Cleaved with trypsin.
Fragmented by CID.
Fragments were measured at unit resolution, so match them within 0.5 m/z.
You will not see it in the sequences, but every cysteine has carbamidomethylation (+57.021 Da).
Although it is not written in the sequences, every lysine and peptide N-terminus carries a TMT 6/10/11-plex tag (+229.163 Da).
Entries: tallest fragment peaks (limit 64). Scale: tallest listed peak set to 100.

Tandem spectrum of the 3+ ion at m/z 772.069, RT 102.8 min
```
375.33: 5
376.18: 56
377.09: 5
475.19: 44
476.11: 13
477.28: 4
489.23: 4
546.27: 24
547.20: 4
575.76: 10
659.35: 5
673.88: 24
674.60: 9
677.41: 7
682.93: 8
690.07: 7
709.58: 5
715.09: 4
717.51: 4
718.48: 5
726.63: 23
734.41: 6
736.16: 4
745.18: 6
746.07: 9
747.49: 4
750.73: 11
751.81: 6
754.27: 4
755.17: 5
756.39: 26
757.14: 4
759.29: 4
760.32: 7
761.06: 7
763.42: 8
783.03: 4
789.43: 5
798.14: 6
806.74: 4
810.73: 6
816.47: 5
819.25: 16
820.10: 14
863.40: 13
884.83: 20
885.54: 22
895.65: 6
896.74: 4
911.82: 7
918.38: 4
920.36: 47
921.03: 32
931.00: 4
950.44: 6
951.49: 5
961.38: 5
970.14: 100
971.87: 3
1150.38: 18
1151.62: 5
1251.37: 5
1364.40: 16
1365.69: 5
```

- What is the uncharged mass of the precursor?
  Computed: 2313.185 Da. Method: (m/z − 1.00728) × 3.

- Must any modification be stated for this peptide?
  No, nothing to report.

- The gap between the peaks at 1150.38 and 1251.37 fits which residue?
  The match is threonine (T): gap 100.99, residue mass 101.05.

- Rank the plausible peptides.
  YDPESDTLTLSGEMAVK - 99%

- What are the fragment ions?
  376.18 y1, 475.19 y2, 546.27 y3, 677.41 y4, 863.40 y6, 950.44 y7, 690.07 y11²⁺, 747.49 y12²⁺, 734.41 b4, 1150.38 b8, 575.76 b8²⁺, 1251.37 b9, 1364.40 b10, 682.93 b10²⁺, 726.63 b11²⁺, 819.25 b13²⁺, 884.83 b14²⁺, 920.36 b15²⁺, 970.14 b16²⁺, 659.35 y4-H2O, 789.43 y5-NH3, 918.38 b6-H2O, 673.88 b10-H2O²⁺, 746.07 b12-H2O²⁺, 377.09 y1 iso1, 476.11 y2 iso1, 547.20 y3 iso1